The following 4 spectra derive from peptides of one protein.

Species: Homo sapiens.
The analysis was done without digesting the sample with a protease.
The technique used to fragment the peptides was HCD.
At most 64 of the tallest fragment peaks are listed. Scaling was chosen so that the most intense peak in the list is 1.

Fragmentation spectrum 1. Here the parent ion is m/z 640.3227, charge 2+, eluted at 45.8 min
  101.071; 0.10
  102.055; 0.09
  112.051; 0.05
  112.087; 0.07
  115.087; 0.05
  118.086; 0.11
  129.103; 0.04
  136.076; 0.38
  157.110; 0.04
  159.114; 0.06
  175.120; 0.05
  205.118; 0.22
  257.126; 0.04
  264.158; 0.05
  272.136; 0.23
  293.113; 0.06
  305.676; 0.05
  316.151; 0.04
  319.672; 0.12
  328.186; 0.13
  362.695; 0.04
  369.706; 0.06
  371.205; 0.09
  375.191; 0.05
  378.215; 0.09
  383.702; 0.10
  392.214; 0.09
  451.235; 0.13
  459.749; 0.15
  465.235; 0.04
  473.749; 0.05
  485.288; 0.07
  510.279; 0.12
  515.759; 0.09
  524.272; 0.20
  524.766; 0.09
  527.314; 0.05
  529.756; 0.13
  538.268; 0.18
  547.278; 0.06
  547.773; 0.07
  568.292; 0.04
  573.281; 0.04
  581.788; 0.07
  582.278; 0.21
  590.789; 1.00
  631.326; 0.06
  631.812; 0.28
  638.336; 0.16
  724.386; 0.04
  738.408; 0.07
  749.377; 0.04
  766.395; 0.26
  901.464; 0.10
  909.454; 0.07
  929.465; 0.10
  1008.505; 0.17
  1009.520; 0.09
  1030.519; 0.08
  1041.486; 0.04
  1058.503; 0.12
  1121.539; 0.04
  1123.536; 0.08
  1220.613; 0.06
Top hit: RDVRQQYESV
Chance of being right: 0.99
Fragment ions: 136.076 = imm Y; 631.812 = precursor-NH3^2; 766.395 = b6-NH3; 272.136 = b2; 205.118 = y2; 538.268 = b8^2; 1008.505 = y8; 638.336 = b5-NH3; 328.186 = b5^2; 529.756 = b8-NH3^2; 319.672 = b5-NH3^2; 510.279 = b4-NH3; 1058.503 = b8-NH3; 118.086 = y1; 383.702 = b6-NH3^2; 101.071 = imm Q; 929.465 = b7-NH3; 392.214 = b6^2; 102.055 = imm E; 371.205 = b3; 1123.536 = y9; 112.087 = imm R-NH3; 581.788 = b9^2; 909.454 = y7; 293.113 = internal-YE; 631.326 = precursor-H2O^2; 473.749 = b7^2; 527.314 = b4; 257.126 = internal-QQ; 316.151 = y3-H2O; 573.281 = b9-NH3^2; 465.235 = b7-NH3^2

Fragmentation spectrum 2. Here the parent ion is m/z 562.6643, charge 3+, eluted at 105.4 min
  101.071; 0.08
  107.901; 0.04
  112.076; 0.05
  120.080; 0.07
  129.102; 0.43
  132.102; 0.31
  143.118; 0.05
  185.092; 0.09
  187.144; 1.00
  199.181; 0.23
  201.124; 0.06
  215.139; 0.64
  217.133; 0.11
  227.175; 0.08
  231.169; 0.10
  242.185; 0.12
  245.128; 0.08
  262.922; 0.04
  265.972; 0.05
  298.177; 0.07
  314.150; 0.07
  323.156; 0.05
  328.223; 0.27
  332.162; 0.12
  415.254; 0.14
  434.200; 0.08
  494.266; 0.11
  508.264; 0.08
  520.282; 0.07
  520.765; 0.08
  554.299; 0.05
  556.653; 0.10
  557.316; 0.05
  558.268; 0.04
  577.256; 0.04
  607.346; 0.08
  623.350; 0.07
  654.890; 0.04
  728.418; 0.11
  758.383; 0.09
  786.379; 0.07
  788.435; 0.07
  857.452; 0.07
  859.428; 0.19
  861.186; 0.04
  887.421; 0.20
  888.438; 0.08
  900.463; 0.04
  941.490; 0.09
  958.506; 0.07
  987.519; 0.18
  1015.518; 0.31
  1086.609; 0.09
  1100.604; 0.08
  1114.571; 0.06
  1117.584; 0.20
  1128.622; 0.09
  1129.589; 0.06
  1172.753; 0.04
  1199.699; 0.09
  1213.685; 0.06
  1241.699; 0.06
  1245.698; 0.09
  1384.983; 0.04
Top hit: TLLIKTVETRDGQVI
Chance of being right: 0.99
Fragment ions: 187.144 = a2; 215.139 = b2; 132.102 = y1; 328.223 = b3; 1117.584 = y10; 728.418 = b13^2; 231.169 = y2; 556.653 = precursor-H2O^3; 1245.698 = y11; 101.071 = imm Q; 788.435 = y7; 623.350 = y11^2

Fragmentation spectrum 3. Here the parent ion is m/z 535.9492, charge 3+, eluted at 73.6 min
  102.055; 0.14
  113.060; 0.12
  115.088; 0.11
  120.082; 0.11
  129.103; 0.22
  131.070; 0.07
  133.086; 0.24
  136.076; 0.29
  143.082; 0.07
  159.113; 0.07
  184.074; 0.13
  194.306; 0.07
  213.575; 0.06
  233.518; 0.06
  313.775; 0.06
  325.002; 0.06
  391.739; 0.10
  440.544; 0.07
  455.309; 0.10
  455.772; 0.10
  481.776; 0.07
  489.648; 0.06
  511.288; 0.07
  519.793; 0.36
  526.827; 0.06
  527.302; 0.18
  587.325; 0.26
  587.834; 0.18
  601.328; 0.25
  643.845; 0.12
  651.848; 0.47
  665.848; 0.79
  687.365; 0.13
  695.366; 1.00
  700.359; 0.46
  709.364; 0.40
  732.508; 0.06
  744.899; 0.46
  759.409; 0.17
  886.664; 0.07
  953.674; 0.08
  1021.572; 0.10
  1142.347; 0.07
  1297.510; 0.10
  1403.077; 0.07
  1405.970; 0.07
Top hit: AALRDVRQQYESVA
Chance of being right: 0.99
Fragment ions: 665.848 = b11^2; 700.359 = b12-H2O^2; 709.364 = b12^2; 519.793 = b9^2; 136.076 = imm Y; 601.328 = b10^2; 527.302 = b5; 102.055 = imm E; 115.088 = a2; 1021.572 = b9-NH3; 455.772 = b8^2; 391.739 = b7^2; 511.288 = b9-NH3^2; 143.082 = b2

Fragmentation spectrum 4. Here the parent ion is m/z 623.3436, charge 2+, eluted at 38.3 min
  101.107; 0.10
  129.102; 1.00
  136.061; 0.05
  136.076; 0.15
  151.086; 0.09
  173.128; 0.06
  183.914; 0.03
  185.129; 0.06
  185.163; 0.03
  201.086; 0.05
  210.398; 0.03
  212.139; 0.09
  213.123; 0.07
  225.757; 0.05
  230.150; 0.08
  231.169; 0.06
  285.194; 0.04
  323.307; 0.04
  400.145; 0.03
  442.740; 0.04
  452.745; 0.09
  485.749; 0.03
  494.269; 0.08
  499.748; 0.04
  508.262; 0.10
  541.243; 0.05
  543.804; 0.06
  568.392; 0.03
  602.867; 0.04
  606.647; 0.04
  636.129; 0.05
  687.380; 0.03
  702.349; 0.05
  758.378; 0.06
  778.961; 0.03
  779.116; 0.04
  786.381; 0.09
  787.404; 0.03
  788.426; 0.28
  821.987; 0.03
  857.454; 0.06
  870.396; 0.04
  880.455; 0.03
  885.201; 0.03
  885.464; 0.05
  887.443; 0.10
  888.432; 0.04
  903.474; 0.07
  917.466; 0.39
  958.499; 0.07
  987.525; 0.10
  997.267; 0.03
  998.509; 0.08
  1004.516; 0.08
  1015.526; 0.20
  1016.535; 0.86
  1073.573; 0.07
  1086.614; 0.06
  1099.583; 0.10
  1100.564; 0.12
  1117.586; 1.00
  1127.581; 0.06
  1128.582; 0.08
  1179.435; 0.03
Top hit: KTVETRDGQVI
Chance of being right: 0.99
Fragment ions: 1117.586 = y10; 1016.535 = y9; 917.466 = y8; 788.426 = y7; 1015.526 = b9; 1100.564 = y10-NH3; 987.525 = a9; 101.107 = a1; 508.262 = b9^2; 1099.583 = y10-H2O; 212.139 = b2-H2O; 230.150 = b2; 213.123 = b2-NH3; 231.169 = y2; 499.748 = b9-NH3^2; 687.380 = y6

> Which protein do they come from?
Vimentin (VIM, P08670).

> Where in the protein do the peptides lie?
AALRDVRQQYESVA (267-280), RDVRQQYESV (270-279), TLLIKTVETRDGQVI (441-455), KTVETRDGQVI (445-455).

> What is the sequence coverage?
Sequence coverage is 6% (29 of 466 residues).